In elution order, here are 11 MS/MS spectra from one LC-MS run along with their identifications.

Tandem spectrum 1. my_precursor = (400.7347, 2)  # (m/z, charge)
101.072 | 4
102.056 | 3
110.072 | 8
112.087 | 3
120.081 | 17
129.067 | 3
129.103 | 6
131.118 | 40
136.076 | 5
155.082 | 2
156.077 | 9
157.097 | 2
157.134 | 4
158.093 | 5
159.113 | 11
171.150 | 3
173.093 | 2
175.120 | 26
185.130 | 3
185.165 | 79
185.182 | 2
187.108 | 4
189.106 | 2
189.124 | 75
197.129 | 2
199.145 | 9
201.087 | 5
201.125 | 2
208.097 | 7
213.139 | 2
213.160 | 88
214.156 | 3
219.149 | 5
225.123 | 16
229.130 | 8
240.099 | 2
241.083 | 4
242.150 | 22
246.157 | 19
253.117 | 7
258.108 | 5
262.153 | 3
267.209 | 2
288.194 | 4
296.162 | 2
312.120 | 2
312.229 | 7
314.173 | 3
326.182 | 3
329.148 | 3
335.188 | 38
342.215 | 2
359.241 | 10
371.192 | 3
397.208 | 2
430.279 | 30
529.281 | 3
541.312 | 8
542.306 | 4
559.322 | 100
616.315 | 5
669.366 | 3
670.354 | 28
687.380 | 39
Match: IQEAIAR
Match confidence: near certain
Share of listed intensity explained: 48%
Stretches of unproven order: none
Labelled peaks: 175.120 y1, 246.157 y2, 359.241 y3, 430.279 y4, 559.322 y5, 687.380 y6, 242.150 b2, 371.192 b3, 158.093 y1-NH3, 229.130 y2-NH3, 342.215 y3-NH3, 541.312 y5-H2O, 669.366 y6-H2O, 670.354 y6-NH3, 335.188 y6-H2O^2, 225.123 b2-NH3, 214.156 a2, 157.134 int(AI-CO), 173.093 int(EA-CO), 185.130 int(AI), 201.087 int(EA), 240.099 int(QE-H2O), 258.108 int(QE), 296.162 int(EAI-H2O), 314.173 int(EAI), 329.148 int(QEA), 101.072 immonium Q, 102.056 immonium E, 112.087 immonium R-NH3

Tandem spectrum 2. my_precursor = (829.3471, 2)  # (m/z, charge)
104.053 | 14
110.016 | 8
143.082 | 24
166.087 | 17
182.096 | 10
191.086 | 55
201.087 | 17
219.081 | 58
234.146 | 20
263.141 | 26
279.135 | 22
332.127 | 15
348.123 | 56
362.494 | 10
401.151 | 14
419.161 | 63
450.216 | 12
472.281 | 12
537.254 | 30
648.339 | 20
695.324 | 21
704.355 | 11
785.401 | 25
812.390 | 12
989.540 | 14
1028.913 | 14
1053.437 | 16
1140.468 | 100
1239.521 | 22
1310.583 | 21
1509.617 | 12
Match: SMEAVSDNESASSESK
Match confidence: near certain
Share of listed intensity explained: 69%
Stretches of unproven order: S1-M2, D7-E9, S10-A11, S13-E14, S15-K16
Labelled peaks: 234.146 y2, 450.216 y4, 537.254 y5, 695.324 y7, 1053.437 y10, 1140.468 y11, 1239.521 y12, 1310.583 y13, 219.081 b2, 348.123 b3, 419.161 b4, 401.151 b4-H2O, 191.086 a2, 201.087 int(EA), 332.127 int(MEA), 104.053 immonium M

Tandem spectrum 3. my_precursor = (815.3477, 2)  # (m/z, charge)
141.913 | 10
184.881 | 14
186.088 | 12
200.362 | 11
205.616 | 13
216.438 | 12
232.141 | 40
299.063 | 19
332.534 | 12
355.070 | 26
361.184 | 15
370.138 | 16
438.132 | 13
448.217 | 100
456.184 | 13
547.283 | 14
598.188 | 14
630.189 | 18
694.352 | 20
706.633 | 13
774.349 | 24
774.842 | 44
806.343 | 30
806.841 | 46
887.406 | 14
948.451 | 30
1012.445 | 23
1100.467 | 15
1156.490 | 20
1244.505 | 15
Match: QGSGGSGSGGGM[Oxidation]FVSEGR
Match confidence: very likely
Share of listed intensity explained: 57%
Stretches of unproven order: Q1-G2, S3-S6, G7-S8, G9-M12, G17-R18
Labelled peaks: 232.141 y2, 361.184 y3, 448.217 y4, 547.283 y5, 694.352 y6, 1012.445 y10, 1156.490 y12, 186.088 b2, 948.451 y10-CH4SO, 370.138 b5-NH3, 456.184 b6-H2O, 806.343 p-H2O^2, 806.841 p-NH3^2

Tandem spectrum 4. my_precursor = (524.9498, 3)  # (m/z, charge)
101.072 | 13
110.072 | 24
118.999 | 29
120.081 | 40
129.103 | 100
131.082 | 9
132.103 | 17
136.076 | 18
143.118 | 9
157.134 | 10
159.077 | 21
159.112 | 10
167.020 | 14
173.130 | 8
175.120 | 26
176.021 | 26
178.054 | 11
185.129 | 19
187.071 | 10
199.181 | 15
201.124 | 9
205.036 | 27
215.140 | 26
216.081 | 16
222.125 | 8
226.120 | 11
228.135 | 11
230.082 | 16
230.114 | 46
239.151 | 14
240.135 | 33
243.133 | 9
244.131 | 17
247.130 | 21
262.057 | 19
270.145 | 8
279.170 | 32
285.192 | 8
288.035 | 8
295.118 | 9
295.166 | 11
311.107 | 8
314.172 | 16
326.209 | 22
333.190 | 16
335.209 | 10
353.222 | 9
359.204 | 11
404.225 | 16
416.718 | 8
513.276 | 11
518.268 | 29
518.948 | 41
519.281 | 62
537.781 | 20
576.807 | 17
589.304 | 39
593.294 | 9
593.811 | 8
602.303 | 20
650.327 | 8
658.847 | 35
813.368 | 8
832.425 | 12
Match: QKLEELDKANAASR
Match confidence: near certain
Share of listed intensity explained: 38%
Stretches of unproven order: Q1-K2, E5-L6, A12-S13
Labelled peaks: 175.120 y1, 333.190 y3, 404.225 y4, 518.268 y5, 589.304 y6, 359.204 y7^2, 832.425 y8, 416.718 y8^2, 537.781 y10^2, 602.303 y11^2, 658.847 y12^2, 593.294 y11-H2O^2, 650.327 y12-NH3^2, 239.151 b2-H2O, 240.135 b2-NH3, 353.222 b3-NH3, 101.072 a1, 518.948 p-H2O^3, 519.281 p-NH3^3, 230.114 int(AAS)

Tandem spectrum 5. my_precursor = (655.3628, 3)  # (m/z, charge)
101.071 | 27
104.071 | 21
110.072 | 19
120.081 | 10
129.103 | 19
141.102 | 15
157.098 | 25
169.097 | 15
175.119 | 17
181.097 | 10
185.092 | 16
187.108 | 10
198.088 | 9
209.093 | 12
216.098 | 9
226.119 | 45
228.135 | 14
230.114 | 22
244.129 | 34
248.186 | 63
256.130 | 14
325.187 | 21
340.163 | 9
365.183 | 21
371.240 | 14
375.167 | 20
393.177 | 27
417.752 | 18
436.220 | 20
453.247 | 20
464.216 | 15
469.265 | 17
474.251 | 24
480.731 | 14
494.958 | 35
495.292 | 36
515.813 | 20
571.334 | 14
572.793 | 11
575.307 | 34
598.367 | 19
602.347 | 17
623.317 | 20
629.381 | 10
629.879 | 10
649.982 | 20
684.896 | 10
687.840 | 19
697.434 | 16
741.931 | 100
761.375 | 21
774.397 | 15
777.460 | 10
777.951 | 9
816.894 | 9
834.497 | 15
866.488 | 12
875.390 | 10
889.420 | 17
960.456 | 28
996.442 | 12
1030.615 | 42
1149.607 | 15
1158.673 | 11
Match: EPSPAPQVQPVHVVQPVR
Match confidence: near certain
Share of listed intensity explained: 37%
Stretches of unproven order: E1-A5, P6-Q7, P10-V11, V14-Q15, P16-V17
Labelled peaks: 175.119 y1, 371.240 y3, 598.367 y5, 697.434 y6, 834.497 y7, 417.752 y7^2, 1030.615 y9, 515.813 y9^2, 1158.673 y10, 629.381 y11^2, 741.931 y13^2, 571.334 y10-NH3^2, 684.896 y12-NH3^2, 209.093 b2-H2O, 393.177 b4-H2O, 464.216 b5-H2O, 256.130 int(SPA), 325.187 int(PQV), 453.247 int(PQVQ), 101.071 immonium Q, 110.072 immonium H, 629.879 y11^2 iso1
Another precursor seems to contribute: QSTQFETAIADGDKPAMR, charge 3, m/z 655.98; its peaks: 216.098 b2, 474.251 y4, 602.347 y5, 774.397 y7, 889.420 y8, 960.456 y9

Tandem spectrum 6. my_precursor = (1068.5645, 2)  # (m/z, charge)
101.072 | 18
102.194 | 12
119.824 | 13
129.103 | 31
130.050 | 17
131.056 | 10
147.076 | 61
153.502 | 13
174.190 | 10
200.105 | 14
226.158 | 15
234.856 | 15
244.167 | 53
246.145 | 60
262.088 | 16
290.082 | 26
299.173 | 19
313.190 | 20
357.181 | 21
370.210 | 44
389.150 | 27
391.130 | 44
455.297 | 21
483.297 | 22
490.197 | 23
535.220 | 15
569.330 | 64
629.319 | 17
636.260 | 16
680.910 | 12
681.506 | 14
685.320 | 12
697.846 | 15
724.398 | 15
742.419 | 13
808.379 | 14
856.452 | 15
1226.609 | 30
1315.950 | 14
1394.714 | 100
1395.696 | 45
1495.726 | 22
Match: LAQGISATPAPTSETAAPEVPK
Match confidence: very likely
Share of listed intensity explained: 46%
Stretches of unproven order: L1-Q3, S6-T8, P9-A10, P11-A17, P18-V20, P21-K22
Labelled peaks: 244.167 y2, 569.330 y5, 1226.609 y12, 1394.714 y14, 313.190 b3, 370.210 b4, 483.297 b5, 742.419 b8, 129.103 y1-H2O, 226.158 y2-H2O, 724.398 b8-H2O, 455.297 a5, 299.173 int(QGI), 357.181 int(SATP), 101.072 immonium Q

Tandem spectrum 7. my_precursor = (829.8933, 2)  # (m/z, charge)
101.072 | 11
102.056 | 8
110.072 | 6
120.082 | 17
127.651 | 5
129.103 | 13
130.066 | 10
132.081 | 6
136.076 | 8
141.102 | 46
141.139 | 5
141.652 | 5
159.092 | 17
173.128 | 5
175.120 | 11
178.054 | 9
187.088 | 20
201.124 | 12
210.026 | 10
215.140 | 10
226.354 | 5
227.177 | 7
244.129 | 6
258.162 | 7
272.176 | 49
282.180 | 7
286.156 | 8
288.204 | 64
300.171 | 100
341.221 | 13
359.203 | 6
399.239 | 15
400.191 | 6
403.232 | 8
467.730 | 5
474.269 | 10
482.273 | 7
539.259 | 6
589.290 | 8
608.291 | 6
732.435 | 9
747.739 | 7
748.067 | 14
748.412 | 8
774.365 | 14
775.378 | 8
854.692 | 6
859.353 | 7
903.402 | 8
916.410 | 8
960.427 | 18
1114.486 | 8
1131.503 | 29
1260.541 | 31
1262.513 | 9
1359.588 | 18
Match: LWVEGNGENADADLR
Match confidence: near certain
Share of listed intensity explained: 55%
Stretches of unproven order: L1-W2, G5-N6, N9-A10
Labelled peaks: 175.120 y1, 288.204 y2, 403.232 y3, 474.269 y4, 589.290 y5, 774.365 y7, 903.402 y8, 960.427 y9, 1131.503 y11, 1260.541 y12, 1359.588 y13, 300.171 b2, 399.239 b3, 1114.486 y11-NH3, 272.176 a2, 258.162 int(WV-CO), 286.156 int(WV), 102.056 immonium E, 159.092 immonium W

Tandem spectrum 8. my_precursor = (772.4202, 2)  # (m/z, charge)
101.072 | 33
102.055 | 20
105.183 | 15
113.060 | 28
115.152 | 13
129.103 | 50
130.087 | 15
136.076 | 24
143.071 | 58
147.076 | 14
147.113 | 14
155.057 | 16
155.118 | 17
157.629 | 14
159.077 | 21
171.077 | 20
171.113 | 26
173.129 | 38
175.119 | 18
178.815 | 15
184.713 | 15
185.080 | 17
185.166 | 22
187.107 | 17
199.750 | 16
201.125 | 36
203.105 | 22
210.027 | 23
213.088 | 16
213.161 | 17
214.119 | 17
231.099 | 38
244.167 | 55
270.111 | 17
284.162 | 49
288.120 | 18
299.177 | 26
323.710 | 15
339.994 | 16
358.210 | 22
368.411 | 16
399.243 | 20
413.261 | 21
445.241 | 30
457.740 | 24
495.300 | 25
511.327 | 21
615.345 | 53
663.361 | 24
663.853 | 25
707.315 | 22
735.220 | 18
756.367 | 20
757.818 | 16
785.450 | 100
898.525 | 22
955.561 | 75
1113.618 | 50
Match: LSTEGTGLGLGLSNPK
Match confidence: near certain
Share of listed intensity explained: 47%
Stretches of unproven order: L1-S2, T3-E4, G5-T6, G9-L10, G11-L12
Labelled peaks: 147.113 y1, 244.167 y2, 358.210 y3, 445.241 y4, 615.345 y6, 785.450 y8, 898.525 y9, 955.561 y10, 1113.618 y12, 201.125 b2, 129.103 y1-H2O, 130.087 y1-NH3, 663.361 y14-H2O^2, 663.853 y14-NH3^2, 284.162 b3-H2O, 173.129 a2, 270.111 int(TEG-H2O), 288.120 int(TEG), 102.055 immonium E

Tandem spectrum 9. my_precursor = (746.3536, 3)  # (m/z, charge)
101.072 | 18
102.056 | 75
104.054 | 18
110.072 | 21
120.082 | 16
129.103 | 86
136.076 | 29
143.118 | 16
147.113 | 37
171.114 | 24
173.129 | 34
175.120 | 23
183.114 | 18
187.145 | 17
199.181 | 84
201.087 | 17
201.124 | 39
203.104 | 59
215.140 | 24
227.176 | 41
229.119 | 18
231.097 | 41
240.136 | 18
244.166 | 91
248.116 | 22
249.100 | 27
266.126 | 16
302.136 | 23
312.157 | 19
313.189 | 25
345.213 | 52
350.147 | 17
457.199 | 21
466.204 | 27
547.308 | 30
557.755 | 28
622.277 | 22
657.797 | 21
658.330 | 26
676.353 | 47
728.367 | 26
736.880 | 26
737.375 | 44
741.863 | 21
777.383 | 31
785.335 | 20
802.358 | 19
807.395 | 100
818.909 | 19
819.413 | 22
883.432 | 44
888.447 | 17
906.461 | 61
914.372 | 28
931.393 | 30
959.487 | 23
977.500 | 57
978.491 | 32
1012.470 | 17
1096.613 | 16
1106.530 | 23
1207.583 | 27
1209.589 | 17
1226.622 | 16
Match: QKTEDAEEVTEAVMETTTPK
Match confidence: near certain
Share of listed intensity explained: 64%
Stretches of unproven order: Q1-E7
Labelled peaks: 147.113 y1, 244.166 y2, 345.213 y3, 547.308 y5, 676.353 y6, 807.395 y7, 906.461 y8, 977.500 y9, 1106.530 y10, 1207.583 y11, 802.358 b7, 931.393 b8, 466.204 b8^2, 129.103 y1-H2O, 888.447 y8-H2O, 959.487 y9-H2O, 240.136 b2-NH3, 785.335 b7-NH3, 914.372 b8-NH3, 457.199 b8-H2O^2, 1012.470 b9-H2O, 557.755 b10-NH3^2, 622.277 b11-NH3^2, 657.797 b12-NH3^2, 101.072 a1, 143.118 int(AV-CO), 171.114 int(AV), 173.129 int(VT-CO), 183.114 int(VT-H2O), 201.087 int(AE), 201.124 int(VT), 203.104 int(TT), 229.119 int(EV), 231.097 int(TE), 302.136 int(TEA), 102.056 immonium E, 104.054 immonium M

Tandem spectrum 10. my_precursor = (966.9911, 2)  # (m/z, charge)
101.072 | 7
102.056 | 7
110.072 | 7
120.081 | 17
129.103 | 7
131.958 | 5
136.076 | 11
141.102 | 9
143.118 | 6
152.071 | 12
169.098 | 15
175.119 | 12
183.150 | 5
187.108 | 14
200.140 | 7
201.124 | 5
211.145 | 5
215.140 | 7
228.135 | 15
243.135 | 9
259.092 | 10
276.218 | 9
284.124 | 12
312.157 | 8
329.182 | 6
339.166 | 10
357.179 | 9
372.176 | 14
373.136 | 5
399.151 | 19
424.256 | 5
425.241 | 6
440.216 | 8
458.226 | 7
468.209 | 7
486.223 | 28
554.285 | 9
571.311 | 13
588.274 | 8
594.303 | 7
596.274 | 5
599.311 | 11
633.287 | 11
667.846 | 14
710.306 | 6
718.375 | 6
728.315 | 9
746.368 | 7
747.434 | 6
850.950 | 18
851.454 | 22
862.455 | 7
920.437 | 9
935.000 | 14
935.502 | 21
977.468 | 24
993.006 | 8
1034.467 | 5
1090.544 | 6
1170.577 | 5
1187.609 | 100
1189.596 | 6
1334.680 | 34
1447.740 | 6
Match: GGIEEIFPLGPLNEYER
Match confidence: near certain
Share of listed intensity explained: 59%
Stretches of unproven order: G1-I3, P11-L12, E14-E16
Labelled peaks: 175.119 y1, 596.274 y4, 710.306 y5, 920.437 y7, 977.468 y8, 1090.544 y9, 1187.609 y10, 594.303 y10^2, 1334.680 y11, 667.846 y11^2, 1447.740 y12, 228.135 b3, 357.179 b4, 486.223 b5, 599.311 b6, 746.368 b7, 1170.577 y10-NH3, 339.166 b4-H2O, 468.209 b5-H2O, 200.140 a3, 329.182 a4, 458.226 a5, 571.311 a6, 718.375 a7, 183.150 int(PL-CO), 211.145 int(PL), 215.140 int(IE-CO), 243.135 int(IE), 259.092 int(EE), 372.176 int(IEE), 102.056 immonium E, 120.081 immonium F, 136.076 immonium Y

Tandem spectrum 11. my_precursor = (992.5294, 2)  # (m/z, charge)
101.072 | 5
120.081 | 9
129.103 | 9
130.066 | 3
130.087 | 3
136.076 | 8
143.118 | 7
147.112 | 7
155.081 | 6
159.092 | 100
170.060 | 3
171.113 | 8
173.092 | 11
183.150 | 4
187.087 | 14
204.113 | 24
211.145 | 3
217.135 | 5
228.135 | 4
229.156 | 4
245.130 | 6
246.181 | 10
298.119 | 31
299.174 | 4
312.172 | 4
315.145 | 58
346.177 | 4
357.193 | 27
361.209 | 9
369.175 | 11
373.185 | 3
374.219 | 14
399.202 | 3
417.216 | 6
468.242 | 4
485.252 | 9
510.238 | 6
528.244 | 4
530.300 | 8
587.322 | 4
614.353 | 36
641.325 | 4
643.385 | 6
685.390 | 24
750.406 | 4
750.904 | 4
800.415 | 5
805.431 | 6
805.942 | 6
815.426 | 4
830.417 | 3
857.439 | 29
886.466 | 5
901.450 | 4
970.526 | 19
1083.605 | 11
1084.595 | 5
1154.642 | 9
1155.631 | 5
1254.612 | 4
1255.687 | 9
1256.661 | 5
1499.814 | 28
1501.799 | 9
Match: GLWQPFTALLGDAPGVDVK
Match confidence: near certain
Share of listed intensity explained: 74%
Stretches of unproven order: G1-L2, P5-F6, P14-V16
Labelled peaks: 147.112 y1, 246.181 y2, 361.209 y3, 614.353 y6, 685.390 y7, 800.415 y8, 857.439 y9, 970.526 y10, 1083.605 y11, 1154.642 y12, 1255.687 y13, 1499.814 y15, 750.406 y15^2, 171.113 b2, 357.193 b3, 485.252 b4, 830.417 b7, 901.450 b8, 129.103 y1-H2O, 130.087 y1-NH3, 229.156 y2-NH3, 805.431 y16-H2O^2, 143.118 a2, 155.081 int(PG), 173.092 int(TA), 217.135 int(PF-CO), 245.130 int(PF), 315.145 int(WQ), 346.177 int(PFT), 369.175 int(PGVD), 373.185 int(QPF), 417.216 int(PFTA), 468.242 int(PGVDV), 530.300 int(PFTAL), 643.385 int(PFTALL), 101.072 immonium Q, 120.081 immonium F, 159.092 immonium W, 750.904 y15^2 iso1

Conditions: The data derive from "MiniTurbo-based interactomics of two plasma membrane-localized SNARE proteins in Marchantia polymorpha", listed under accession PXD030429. Organism of origin: Marchantia polymorpha. Streptavidin or Myc-Trap pulldown, on-bead trypsin digestion, stage-tip desalting; nanoLC C18 (EASY-nLC) coupled to Q Exactive (Plus), DDA Top10/Top15 HCD. Proteolysis: trypsin. MS instrument: Q Exactive | fragmentation: HCD.